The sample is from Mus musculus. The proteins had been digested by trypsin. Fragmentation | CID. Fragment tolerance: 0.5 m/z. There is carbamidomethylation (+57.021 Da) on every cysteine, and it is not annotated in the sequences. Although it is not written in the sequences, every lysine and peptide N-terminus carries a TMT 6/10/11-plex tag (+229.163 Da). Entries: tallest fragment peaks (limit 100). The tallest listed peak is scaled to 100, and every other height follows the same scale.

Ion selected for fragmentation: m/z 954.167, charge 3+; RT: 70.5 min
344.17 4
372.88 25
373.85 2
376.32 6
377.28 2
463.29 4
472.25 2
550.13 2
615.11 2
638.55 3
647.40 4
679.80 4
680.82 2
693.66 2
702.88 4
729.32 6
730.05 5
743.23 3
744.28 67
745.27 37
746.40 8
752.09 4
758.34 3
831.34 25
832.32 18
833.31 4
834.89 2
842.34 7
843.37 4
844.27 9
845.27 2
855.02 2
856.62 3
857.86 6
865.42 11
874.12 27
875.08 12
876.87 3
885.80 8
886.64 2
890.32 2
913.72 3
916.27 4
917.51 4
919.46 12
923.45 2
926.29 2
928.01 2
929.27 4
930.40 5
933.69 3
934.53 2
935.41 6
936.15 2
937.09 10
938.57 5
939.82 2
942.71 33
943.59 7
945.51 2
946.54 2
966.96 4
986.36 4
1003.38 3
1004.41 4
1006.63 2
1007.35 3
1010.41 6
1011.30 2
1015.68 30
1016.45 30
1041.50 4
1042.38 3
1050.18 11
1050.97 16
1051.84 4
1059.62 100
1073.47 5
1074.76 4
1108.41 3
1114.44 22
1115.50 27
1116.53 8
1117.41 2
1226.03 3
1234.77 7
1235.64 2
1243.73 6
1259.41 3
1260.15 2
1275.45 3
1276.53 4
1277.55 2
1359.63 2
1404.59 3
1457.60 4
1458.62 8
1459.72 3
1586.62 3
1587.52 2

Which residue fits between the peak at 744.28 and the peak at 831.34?
The two peaks differ by 87.06; this matches serine (S), residue mass 87.03.

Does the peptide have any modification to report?
The answer is no.

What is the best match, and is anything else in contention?
NPSSQVSGQPFVQTTNQSPPSSK
Est. probability: 0.99

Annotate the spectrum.
- y18^2+, 1059.62
- y5, 744.28
- y5 M+1, 745.27
- b16-H2O^2+, 942.71
- b17^2+, 1015.68
- y14^2+, 874.12
- y6, 831.34
- y5^2+, 372.88
- b9, 1114.44
- b18-H2O^2+, 1050.18
- y14-NH3^2+ or y14-H2O^2+, 865.42
- b14^2+, 844.27
- b15-H2O^2+ or b15-NH3^2+, 885.80
- b6, 842.34
- b12^2+, 729.32
- y1, 376.32
- y8, 1073.47
- y2, 463.29
- b6 M+1, 843.37
- b11^2+, 679.80
- y4, 647.40
- b1, 344.17
- b12, 1457.60
- b8, 986.36
- y10, 1275.45
- b5, 743.23
- y1 M+1, 377.28

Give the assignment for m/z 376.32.
That's y1 at m/z 376.32, in other words the last residue (K), charge 1+.

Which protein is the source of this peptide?
Poly(A) RNA polymerase, mitochondrial (Mtpap, Q9D0D3), residues 155 to 177.